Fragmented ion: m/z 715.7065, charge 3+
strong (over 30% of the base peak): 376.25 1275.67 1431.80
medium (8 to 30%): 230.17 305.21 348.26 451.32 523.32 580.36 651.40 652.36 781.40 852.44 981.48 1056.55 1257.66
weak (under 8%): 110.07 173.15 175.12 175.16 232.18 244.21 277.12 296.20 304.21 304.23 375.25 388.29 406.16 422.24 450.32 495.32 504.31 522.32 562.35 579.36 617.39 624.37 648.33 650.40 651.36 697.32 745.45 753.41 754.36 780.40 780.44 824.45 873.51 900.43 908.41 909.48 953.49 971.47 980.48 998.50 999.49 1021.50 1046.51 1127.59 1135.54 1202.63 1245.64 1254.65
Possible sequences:
1. [+304.2071]-AQLQQHNLEMVGESTR, probability 90%
Modifications: a TMTpro tag on the N-terminus
Theoretical neutral mass: 2144.0969 Da
Error: +0.4 ppm
Cleavages seen: 10 of 15
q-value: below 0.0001
Protein: Upstream stimulatory factor 2 (Usf2, Q64705)
Observed mass: 2144.098 Da
Explained peaks:
* 110.07 = imm. H
* 175.12 = y1
* 305.21 = cleaved tag
* 348.26 = a1
* 376.25 = b1
* 504.31 = b2
* 617.39 = b3
* 648.33 = y6
* 745.45 = b4
* 873.51 = b5
* 908.41 = y8
* 1021.50 = y9
* 1135.54 = y10
Probable second peptide in the scan: [+304.2071]-AFEEAEK[+304.2071], charge 2, m/z 716.40; its peaks: y1 451.32, b2 523.32, y2 580.36, y3 651.40, b3 652.36, y4 780.44, b4 781.40, b5 852.44, y5 909.48, b6 981.48, y6 1056.55

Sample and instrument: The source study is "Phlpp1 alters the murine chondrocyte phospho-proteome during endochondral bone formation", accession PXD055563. The analysed material came from Mus musculus. Sample conditions: material: chondrocytes; extract: total protein (unenriched); fraction: 09. The digestion used trypsin. Measured on Orbitrap Fusion Lumos.